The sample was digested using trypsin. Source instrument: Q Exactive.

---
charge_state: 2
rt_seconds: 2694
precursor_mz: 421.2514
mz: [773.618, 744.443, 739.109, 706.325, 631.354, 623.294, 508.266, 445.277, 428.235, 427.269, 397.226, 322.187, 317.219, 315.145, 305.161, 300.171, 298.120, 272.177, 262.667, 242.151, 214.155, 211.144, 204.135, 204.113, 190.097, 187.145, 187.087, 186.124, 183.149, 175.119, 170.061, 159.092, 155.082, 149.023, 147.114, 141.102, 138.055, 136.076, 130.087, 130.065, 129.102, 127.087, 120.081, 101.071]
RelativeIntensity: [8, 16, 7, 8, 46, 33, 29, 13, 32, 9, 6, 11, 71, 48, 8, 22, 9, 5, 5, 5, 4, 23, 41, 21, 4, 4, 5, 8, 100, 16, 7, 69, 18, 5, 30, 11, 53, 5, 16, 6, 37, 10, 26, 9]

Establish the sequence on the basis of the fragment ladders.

The uncharged mass of the precursor at m/z 421.2514 (2+) is 840.488 Da.

The y ladder begins at 19.018 (water plus a proton) and is read from the C-terminus:
y1 147.114: +128.096 = K
y2 204.135: +57.021 = G
y3 317.219: +113.084 = L/I
y4 445.277: +128.058 = Q
y5 631.354: +186.077 = W
y6 744.443: +113.089 = L/I
MH+ minus the last y ion: 97.05 = P

From a start of one proton (1.007), the b ions read from the N-terminal end:
b2 211.144: +210.137 = a mass that would fit L/I + P
b3 397.226: +186.082 = W

The peptide matched here is PLWQLGK; its mass is calculated as 840.486 Da. The mass differences alone cannot distinguish L from I.

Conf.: 99%
What each peak is: 101.071 is immonium Q, 129.102 is y(1)-18, 130.087 is y(1)-17, 147.114 is y(1), 159.092 is immonium W, 183.149 is a(2), 186.124 is y(2)-18, 204.135 is y(2), 211.144 is b(2), 214.155 is QL-28 internal, 242.151 is QL internal, 272.177 is LW-28 internal, 300.171 is LW internal, 315.145 is WQ internal, 317.219 is y(3), 397.226 is b(3), 427.269 is y(4)-18, 445.277 is y(4), 631.354 is y(5), 744.443 is y(6)